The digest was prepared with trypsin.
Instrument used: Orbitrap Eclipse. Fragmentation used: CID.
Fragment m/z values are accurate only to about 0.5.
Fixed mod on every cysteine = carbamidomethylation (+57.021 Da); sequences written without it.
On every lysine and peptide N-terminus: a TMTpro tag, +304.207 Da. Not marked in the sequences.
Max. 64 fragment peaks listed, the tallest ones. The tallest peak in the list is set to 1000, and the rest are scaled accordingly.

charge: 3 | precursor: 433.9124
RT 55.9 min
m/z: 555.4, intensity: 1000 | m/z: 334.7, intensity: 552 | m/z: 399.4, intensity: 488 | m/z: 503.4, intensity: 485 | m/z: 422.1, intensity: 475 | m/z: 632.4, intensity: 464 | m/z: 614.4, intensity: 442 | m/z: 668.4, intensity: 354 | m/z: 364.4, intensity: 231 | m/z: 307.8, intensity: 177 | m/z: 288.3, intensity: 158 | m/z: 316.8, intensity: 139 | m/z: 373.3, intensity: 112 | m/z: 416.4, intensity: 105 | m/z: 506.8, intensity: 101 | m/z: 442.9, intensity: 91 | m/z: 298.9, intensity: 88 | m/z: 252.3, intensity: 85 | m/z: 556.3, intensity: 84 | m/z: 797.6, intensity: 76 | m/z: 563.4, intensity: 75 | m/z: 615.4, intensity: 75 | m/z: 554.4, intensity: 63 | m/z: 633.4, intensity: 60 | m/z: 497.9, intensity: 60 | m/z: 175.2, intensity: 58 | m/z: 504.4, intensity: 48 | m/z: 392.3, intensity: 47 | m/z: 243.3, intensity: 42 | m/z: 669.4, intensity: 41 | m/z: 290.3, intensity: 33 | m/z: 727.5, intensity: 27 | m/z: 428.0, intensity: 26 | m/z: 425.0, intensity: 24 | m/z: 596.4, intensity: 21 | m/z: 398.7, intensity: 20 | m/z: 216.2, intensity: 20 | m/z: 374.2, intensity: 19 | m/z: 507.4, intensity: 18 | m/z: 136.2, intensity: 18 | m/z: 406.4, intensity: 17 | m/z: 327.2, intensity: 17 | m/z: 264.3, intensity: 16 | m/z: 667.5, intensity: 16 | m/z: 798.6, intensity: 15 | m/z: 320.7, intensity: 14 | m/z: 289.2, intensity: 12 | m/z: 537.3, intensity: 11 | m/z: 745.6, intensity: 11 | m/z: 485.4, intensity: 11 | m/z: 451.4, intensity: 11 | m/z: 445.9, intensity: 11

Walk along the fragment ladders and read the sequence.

Precursor m/z = 433.9124, charge = 3+, neutral mass = 1298.715 Da.

We read the y series from the C-terminus, starting from water plus a proton (19.018):
y1 175.2: +156.2 = R
y2 288.3: +113.1 = L/I
y3 416.4: +128.1 = Q
y4 503.4: +87.0 = S
y5 632.4: +129.0 = E
From the last y ion to the whole peptide (MH+): 667.3 = an unassigned stretch

Stepping through the b ions from the N-terminus, beginning from a proton (1.007):
b1 392.3: +391.3 = S with the terminal +304.21
b2 555.4: +163.1 = Y
b3 668.4: +113.0 = L/I
b4 797.6: +129.2 = E

The peptide assignment is SYLESQLR, for which the calculated mass is 1298.716 Da. These steps cannot tell L from I.

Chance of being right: 0.99
Marked peaks: 175.2 y1 | 243.3 y4-H2O++ | 252.3 y4++ | 288.3 y2 | 307.8 y5-H2O++ | 316.8 y5++ | 334.7 b3++ | 364.4 a1 | 373.3 y6++ | 392.3 b1 | 399.4 b4++ | 416.4 y3 | 428.0 precursor-H2O+++ | 442.9 b5++ | 497.9 b6-H2O++ | 503.4 y4 | 504.4 y4 13C | 506.8 b6++ | 554.4 b7-H2O++ | 555.4 b2 | 556.3 b2 13C | 563.4 b7++ | 632.4 y5 | 633.4 y5 13C | 668.4 b3 | 669.4 b3 13C | 727.5 y6-H2O | 797.6 b4 | 798.6 b4 13C